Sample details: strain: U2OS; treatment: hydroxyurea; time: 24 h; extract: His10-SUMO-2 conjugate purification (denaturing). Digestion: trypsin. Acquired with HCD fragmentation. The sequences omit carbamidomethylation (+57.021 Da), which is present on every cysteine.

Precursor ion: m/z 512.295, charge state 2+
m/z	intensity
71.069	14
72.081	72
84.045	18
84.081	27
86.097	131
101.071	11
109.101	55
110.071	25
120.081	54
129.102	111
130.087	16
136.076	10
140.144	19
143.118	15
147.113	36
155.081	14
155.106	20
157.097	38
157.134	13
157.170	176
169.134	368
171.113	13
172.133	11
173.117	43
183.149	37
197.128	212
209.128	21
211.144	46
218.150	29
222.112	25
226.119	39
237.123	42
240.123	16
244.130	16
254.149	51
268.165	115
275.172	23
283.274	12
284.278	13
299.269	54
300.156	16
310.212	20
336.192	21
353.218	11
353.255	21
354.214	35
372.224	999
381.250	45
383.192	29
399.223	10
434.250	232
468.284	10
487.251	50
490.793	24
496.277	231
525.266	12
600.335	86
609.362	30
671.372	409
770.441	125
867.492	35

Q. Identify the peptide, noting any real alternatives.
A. [Carbamyl]-LPVALDPGAK
Assignment confidence: 99%
Other possibilities: nothing close

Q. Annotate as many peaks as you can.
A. y1 (147.113), y2 (218.150), y3 (275.172), y4 (372.224), y5 (487.251), y5^2 (244.130), y6 (600.335), y7 (671.372), y7^2 (336.192), y8 (770.441), y9 (867.492), y9^2 (434.250), b1 (157.097), b2 (254.149), b3 (353.218), y1-NH3 (130.087), y4-H2O (354.214), a1 (129.102), internal-VA-CO (143.118), internal-PG (155.081), internal-PV-CO (169.134), internal-VA (171.113), internal-PV (197.128), internal-PGA (226.119), internal-PVA (268.165), internal-ALD (300.156), internal-PVAL (381.250), internal-LDPG (383.192), internal-VALD (399.223), internal-PVALD (496.277), V immonium (72.081), K-NH3 immonium (84.081), L/I immonium (86.097)

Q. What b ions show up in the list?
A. b1, b2 and b3.